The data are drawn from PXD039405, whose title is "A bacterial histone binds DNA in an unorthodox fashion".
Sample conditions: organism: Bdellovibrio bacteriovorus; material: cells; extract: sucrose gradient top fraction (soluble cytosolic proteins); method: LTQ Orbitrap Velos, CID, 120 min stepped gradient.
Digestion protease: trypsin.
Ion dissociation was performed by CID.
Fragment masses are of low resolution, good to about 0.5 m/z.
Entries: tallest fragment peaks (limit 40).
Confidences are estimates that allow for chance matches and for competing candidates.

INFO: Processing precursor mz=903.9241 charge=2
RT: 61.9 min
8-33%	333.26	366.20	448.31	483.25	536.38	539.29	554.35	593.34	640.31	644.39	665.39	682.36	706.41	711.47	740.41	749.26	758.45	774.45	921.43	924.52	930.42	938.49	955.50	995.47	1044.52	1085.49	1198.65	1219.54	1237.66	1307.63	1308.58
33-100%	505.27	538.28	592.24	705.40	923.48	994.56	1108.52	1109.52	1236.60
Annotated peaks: y3+ 333.26, y4+ 448.31, y5+ 505.27, y6+ 592.24, y7+ 705.40, y9+ 923.48, y10+ 994.56, y11+ 1108.52, y12+ 1236.60, y13+ 1307.63, y14++ 711.47, b10+ 955.50, y12-NH3+ 1219.54, b5-NH3+ 483.25, b6-NH3+ 554.35, b7-NH3+ 682.36, b10-NH3+ 938.49, b11-NH3+ 1085.49, b12-NH3+ 1198.65, y6+ M+1 593.34, y7+ M+1 706.41, y9+ M+1 924.52, y10+ M+1 995.47, y11+ M+1 1109.52, y12+ M+1 1237.66, y13+ M+1 1308.58
Leading candidate: LNTGNAQNAAM(+15.99)LSGDSAR [confident, 99%]
Modifications: oxidation on M11; Calculated mass: 1805.8326 Da; Error: +0.6 ppm; Bonds covered: 12 of 17; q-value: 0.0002; Species: Bdellovibrio bacteriovorus